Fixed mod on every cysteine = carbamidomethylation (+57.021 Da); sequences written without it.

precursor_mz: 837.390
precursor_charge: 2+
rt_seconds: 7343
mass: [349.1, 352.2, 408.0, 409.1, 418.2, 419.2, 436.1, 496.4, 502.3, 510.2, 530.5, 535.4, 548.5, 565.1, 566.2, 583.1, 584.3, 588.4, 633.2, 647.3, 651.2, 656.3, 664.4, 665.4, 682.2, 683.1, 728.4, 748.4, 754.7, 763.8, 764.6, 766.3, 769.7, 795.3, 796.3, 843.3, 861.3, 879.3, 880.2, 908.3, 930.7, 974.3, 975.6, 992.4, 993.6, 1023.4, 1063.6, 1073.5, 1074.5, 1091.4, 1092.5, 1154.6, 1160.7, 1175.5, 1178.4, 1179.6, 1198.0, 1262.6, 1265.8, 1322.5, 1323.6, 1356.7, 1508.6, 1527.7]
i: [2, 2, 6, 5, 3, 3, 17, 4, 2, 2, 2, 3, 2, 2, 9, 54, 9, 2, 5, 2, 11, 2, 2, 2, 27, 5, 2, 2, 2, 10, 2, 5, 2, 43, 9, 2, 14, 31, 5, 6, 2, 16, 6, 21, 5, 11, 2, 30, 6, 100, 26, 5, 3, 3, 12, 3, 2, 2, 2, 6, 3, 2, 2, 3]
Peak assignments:
ion	m/z
y3 +NFE	409.1
y5 +SS	583.1
y6 +V	682.2
y7 +L	795.3
y8 +I	908.3
y9 +D	1023.4
y10 +M	1154.6
y12 +PA	1322.5
b3 +TYS	352.2
b6 +PAM	651.2
b7 +D	766.3
b8 +I	879.3
b9 +L	992.4
b10 +V	1091.4
b11 +S	1178.4
y5-NH3	566.2
b5-H2O	502.3
b6-H2O	633.2
b8-H2O	861.3
b9-H2O	974.3
b10-H2O	1073.5
b14-H2O	1508.6
y5 isotope	584.3
y6 isotope	683.1
y7 isotope	796.3
b8 isotope	880.2
b10-H2O isotope	1074.5
b10 isotope	1092.5
y12 isotope	1323.6
Best hit: TYSPAMDILVSSNFE
Reliability: 99%
Theoretical neutral mass: 1672.7654 Da
Share of listed intensity explained: 82%
Bond coverage: 9 of 14
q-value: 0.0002
Protein match: Threonine synthase (thrc, Q42598)
Protein's organism: Schizosaccharomyces pombe
Neutral mass: 1672.765 Da

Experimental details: Species sampled: Schizosaccharomyces pombe OY26. Conditions of this sample: strain: oy26; material: whole cell lysate; extract: in-gel digest with GluC. Protein digestion was performed with Glu-C. The peptide ions were fragmented by CID; the mass spectrometer was LTQ Orbitrap Elite. Low-resolution MS/MS; allow 0.5 m/z on fragment masses.